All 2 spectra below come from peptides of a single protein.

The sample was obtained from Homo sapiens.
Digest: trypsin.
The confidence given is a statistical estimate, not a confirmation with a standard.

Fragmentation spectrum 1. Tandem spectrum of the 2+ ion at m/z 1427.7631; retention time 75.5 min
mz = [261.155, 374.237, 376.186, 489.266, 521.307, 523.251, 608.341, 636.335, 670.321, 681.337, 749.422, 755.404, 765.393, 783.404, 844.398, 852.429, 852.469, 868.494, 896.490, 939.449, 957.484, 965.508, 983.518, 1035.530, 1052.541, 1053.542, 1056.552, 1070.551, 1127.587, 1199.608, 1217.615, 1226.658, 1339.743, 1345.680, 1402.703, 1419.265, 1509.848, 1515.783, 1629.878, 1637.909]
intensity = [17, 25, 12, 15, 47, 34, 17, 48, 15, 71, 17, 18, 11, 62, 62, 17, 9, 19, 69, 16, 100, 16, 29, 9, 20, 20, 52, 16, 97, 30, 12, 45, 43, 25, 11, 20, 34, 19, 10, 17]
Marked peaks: y3+ (374.237), int. FDL (376.186), int. DLFL (489.266), y4+ (521.307), b4+ (523.251), a5+ (608.341), b5+ (636.335), y5+ (681.337), b6-H2O+ (765.393), b6+ (783.404), y6+ (844.398), a7+ (868.494), b7+ (896.490), y7+ (957.484), b8-H2O+ (965.508), b8+ (983.518), b9-H2O+ (1052.541), b9-H2O+ 13C (1053.542), y8+ (1056.552), b9+ (1070.551), y9+ (1127.587), b10-H2O+ (1199.608), b10+ (1217.615), y10+ (1226.658), y11+ (1339.743), b11+ (1345.680), b12+ (1402.703), y13+ (1509.848), b13+ (1515.783), y14+ (1637.909)
Peptide: LFFDLFLSSFQGLLVAVLYC[Carbamidomethyl]FLNK (0.99)

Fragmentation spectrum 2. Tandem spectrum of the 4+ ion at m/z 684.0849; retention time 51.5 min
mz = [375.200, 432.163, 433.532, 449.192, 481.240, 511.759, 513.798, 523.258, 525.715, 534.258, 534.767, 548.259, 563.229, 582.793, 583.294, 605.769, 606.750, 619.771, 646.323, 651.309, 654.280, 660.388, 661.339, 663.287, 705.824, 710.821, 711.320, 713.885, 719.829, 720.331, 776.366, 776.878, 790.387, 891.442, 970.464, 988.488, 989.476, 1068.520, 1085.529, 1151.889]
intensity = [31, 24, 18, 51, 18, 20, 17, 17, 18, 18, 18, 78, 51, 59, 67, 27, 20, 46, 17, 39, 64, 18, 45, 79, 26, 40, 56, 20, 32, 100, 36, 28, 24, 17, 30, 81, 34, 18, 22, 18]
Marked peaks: y3-NH3+ (432.163), y3+ (449.192), y4+ (548.259), b9++ (563.229), y10-H2O++ (582.793), y10-H2O++ 13C (583.294), b10++ (619.771), b11-H2O++ (654.280), y5+ (661.339), b11++ (663.287), b12-H2O++ (710.821), b12-NH3++ (711.320), b12++ (719.829), b13++ (776.366), y6+ (790.387), y7+ (891.442), y8+ (988.488), y9-NH3+ (1068.520), y9+ (1085.529)
Peptide: LYGDQC[Carbamidomethyl]HHNLSLLPPPTELVC[Carbamidomethyl]NR (0.99)

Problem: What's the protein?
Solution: Glucagon receptor (GCGR, P47871).

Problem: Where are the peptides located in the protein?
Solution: LYGDQCHHNLSLLPPPTELVCNR (38-60), LFFDLFLSSFQGLLVAVLYCFLNK (382-405).

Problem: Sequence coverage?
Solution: 47/477 residues (10%).